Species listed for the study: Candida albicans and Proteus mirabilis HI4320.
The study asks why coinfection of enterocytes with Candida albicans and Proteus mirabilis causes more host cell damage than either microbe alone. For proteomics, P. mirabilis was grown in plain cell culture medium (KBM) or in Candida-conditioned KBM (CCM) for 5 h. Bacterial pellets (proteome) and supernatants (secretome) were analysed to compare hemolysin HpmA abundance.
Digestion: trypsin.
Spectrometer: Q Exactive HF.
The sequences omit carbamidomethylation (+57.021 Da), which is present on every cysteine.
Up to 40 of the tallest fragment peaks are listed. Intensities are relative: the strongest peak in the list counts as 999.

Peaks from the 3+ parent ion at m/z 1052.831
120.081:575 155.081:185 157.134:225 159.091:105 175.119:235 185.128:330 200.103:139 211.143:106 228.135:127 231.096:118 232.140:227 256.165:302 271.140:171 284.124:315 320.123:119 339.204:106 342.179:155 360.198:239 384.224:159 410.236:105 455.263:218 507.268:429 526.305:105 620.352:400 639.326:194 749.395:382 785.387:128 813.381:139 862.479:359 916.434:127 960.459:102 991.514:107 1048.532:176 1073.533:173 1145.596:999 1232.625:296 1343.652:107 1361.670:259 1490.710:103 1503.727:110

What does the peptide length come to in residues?
Peptide length = 31 residues.

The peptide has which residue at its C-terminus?
It is arginine (R).

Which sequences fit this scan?
ALAAGAACVMVGSMFAGTEESPGEIELFQGR
Certainty: secure

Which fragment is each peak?
1145.596,y10
120.081,imm(F)
507.268,y4
620.352,y5
749.395,y6
862.479,y7
185.128,b2
284.124,int(PGE)
256.165,b3
1232.625,y11
1361.670,y12
360.198,y3
175.119,y1
232.140,y2
157.134,a2
455.263,b6
155.081,int(PG)
1048.532,y9
271.140,int(AAGA)
384.224,b5
200.103,int(AAG)
916.434,b10
231.096,int(TE)
991.514,y8
1343.652,y12-H2O
1490.710,y13